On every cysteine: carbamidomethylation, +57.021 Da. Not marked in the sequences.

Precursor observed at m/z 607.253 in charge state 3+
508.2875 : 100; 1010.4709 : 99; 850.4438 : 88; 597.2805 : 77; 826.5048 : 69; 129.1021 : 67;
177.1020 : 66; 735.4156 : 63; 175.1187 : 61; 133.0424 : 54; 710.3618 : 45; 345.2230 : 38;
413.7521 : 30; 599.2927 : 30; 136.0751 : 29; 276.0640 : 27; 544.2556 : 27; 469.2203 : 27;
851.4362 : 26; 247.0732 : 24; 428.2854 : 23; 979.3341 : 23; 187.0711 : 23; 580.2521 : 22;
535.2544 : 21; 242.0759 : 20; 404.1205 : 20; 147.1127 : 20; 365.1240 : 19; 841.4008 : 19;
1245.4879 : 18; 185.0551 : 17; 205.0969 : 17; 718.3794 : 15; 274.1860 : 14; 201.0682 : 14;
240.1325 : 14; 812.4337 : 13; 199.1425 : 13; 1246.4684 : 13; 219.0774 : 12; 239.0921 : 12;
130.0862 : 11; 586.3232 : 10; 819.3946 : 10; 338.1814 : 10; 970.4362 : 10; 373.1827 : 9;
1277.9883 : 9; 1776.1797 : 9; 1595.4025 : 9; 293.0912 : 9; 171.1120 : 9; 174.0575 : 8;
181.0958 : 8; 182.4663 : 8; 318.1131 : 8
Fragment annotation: y1 = 175.1187, y2 = 338.1814, y3 = 469.2203, y4 = 597.2805, y5 = 710.3618, y6 = 841.4008, y7 = 970.4362, y9 = 1245.4879, b2 = 247.0732, b3 = 318.1131, b8 = 979.3341, y4-NH3 = 580.2521, a2 = 219.0774, C(cam) immonium = 133.0424, Y immonium = 136.0751
Putative peptide: MDAEKCDEMIQMYR
Certainty: very strong, 99%
PTMs: only the fixed ones | Monoisotopic mass: 1818.7409 Da | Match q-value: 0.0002 | From protein: Pyrophosphatase PpaX (ppaX, A0ABN3ZEY2) | Location: 61-74 | Organism: Bacillus atrophaeus | Neutral mass: 1818.737 Da
Probably co-isolated: GFCDQVYAVR (2+, m/z 607.79): b2 = 205.0969, y2 = 274.1860, y3 = 345.2230, b3 = 365.1240, y4 = 508.2875, y6 = 735.4156, y8 = 1010.4709

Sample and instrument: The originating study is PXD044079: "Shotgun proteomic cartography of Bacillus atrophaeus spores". The sample was prepared from Bacillus atrophaeus ATCC 9372. Experimental condition: strain: ATCC 9372; material: spores; extract: SDS-PAGE single band, trypsin digest. The peptides result from digestion with trypsin. Acquisition was done on Q Exactive HF.